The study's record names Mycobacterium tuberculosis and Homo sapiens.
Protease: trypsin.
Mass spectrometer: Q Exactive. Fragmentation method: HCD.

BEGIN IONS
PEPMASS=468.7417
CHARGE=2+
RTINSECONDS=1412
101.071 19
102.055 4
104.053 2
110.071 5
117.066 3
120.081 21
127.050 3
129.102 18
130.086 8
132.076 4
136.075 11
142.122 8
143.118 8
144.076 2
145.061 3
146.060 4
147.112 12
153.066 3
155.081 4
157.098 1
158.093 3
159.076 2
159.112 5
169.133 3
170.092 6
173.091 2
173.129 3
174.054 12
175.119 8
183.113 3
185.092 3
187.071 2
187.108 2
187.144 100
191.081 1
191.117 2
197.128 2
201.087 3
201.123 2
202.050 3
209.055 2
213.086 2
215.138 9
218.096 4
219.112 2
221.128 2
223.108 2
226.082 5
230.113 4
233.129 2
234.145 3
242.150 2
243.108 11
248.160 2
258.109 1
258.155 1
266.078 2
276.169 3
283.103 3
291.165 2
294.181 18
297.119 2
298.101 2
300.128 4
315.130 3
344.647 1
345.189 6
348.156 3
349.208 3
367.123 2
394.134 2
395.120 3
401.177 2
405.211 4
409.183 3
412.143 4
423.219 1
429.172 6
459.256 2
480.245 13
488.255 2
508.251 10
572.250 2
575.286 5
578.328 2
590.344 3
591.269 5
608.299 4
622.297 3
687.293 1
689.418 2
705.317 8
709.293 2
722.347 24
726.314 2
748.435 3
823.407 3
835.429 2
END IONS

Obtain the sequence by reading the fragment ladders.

Precursor m/z 468.7417, charge 2+, neutral mass 935.469 Da.

Beginning at water plus a proton (19.018), read the y ions from the C-terminus:
y1 147.112: +128.094 = K
y2 294.181: +147.069 = F
y3 423.219: +129.038 = E
y4 480.245: +57.026 = G
y5 608.299: +128.054 = Q
y6 722.347: +114.048 = N
y7 835.429: +113.082 = L/I
Interval from the last y ion to the full peptide (MH+): 101.05 = T

Sequence matched: TLNQGEFK (theoretical mass 935.471 Da). The steps do not tell L from I, so the letters chosen there are not shown by the ladders.

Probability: 99%
Peak assignments: y1 at 147.112, y2 at 294.181, y3 at 423.219, y4 at 480.245, y5 at 608.299, y6 at 722.347, y7 at 835.429, b2 at 215.138, y1-H2O at 129.102, y1-NH3 at 130.086, y2-H2O at 276.169, y3-H2O at 405.211, y6-NH3 at 705.317, b2-H2O at 197.128, a2 at 187.144, int. GE-CO at 159.076, int. GE at 187.071, int. NQ at 243.108, int. QGE-H2O at 297.119, int. NQG at 300.128, int. QGE at 315.130, int. NQGE at 429.172, immonium Q at 101.071, immonium E at 102.055, immonium F at 120.081